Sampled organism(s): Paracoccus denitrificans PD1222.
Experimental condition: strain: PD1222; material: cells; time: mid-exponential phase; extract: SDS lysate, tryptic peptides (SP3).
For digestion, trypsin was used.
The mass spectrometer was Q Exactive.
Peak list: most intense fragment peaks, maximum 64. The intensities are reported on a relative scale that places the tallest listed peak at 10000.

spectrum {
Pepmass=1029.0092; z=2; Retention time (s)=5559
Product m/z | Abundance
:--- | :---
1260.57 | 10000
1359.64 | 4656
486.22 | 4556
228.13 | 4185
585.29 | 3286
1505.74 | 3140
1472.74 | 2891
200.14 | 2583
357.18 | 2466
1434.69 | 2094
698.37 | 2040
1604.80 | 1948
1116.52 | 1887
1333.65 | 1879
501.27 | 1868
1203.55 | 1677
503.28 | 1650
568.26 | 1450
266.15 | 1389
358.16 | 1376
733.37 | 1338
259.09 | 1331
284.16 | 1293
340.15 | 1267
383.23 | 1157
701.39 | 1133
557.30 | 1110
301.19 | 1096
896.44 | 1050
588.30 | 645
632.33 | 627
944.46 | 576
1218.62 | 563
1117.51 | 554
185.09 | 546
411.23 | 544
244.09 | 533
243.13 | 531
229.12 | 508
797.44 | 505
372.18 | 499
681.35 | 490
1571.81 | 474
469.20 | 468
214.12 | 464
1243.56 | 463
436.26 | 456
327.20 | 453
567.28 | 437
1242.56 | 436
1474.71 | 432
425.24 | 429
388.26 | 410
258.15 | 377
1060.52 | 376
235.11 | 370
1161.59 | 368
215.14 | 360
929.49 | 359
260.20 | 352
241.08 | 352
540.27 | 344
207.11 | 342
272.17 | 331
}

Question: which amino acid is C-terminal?
Lysine (K)

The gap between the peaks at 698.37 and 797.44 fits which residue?
The gap comes to 99.07. The residue that fits is valine (V), residue mass 99.07.

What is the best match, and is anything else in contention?
NLEEVLVGSGYYTEDQLK
P(correct): 99%

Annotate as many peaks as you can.
200.14 = a2, 215.14 = internal-LE-CO, 228.13 = b2, 229.12 = internal-EV, 241.08 = internal-EE-H2O, 243.13 = internal-LE, 244.09 = internal-DQ, 259.09 = internal-EE, 260.20 = y2, 340.15 = b3-NH3, 357.18 = b3, 358.16 = internal-EEV, 372.18 = internal-LEE, 388.26 = y3, 469.20 = b4-NH3, 486.22 = b4, 503.28 = y4, 557.30 = a5, 567.28 = b5-H2O, 568.26 = b5-NH3, 585.29 = b5, 632.33 = y5, 681.35 = b6-NH3, 698.37 = b6, 733.37 = y6, 797.44 = b7, 896.44 = y7, 1116.52 = y9, 1161.59 = b11, 1203.55 = y10, 1242.56 = y11-H2O, 1243.56 = y11-NH3, 1260.57 = y11, 1359.64 = y12, 1472.74 = y13, 1571.81 = y14

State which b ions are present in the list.
b2, b3, b4, b5, b6, b7 and b11.

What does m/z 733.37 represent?
For m/z 733.37, the assignment is y6: the last 6 residues (TEDQLK), charge 1+.